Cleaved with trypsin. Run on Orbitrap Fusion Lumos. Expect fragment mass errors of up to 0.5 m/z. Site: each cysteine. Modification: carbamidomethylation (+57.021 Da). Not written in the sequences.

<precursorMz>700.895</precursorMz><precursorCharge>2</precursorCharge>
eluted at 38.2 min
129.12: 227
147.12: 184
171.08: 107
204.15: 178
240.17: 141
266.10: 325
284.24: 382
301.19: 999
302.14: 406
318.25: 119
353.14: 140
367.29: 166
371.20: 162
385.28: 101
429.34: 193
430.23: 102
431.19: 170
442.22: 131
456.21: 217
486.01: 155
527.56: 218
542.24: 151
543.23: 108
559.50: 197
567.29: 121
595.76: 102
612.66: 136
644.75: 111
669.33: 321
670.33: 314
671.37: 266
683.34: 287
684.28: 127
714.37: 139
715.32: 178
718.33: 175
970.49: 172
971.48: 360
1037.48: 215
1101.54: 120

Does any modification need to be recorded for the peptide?
Yes. To be listed: oxidation on M4.

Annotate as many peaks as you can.
- y1-H2O, 129.12
- y1, 147.12
- b2, 171.08
- y2, 204.15
- b3-H2O, 266.10
- b3, 284.24
- y3, 301.19
- y4, 429.34
- b4, 431.19
- y9++, 486.01
- y10++, 559.50
- b6-H2O, 567.29
- y9, 970.49

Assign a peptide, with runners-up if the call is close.
IGIM(ox)PGHIHKPGK, 0.99